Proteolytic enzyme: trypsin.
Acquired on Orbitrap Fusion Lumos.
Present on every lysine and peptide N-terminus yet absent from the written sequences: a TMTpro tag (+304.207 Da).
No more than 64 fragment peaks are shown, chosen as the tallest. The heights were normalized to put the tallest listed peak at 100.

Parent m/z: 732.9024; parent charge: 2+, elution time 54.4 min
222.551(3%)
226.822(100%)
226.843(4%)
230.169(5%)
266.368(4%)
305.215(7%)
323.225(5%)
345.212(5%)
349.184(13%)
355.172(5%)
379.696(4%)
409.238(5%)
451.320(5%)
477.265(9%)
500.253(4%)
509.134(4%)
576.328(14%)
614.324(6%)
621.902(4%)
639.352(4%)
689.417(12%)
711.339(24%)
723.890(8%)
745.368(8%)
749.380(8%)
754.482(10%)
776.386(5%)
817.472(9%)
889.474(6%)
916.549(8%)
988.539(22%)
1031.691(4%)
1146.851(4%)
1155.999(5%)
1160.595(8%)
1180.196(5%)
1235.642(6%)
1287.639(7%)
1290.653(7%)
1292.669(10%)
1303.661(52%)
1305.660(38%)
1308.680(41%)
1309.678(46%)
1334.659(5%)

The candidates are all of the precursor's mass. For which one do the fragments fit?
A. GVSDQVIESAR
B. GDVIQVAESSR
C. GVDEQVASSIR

GDVIQVAESSR, listed as B. Per candidate, the matched b and y ions number 0 for A, 9 for B and 2 for C.

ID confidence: almost certain, 99%
What each peak is: whole tag = 305.215; y3+ = 349.184; y7-H2O++ = 379.696; b2+ = 477.265; b3+ = 576.328; b4+ = 689.417; precursor-H2O++ = 723.890; y7+ = 776.386; b5+ = 817.472; y8+ = 889.474; b6+ = 916.549; y9+ = 988.539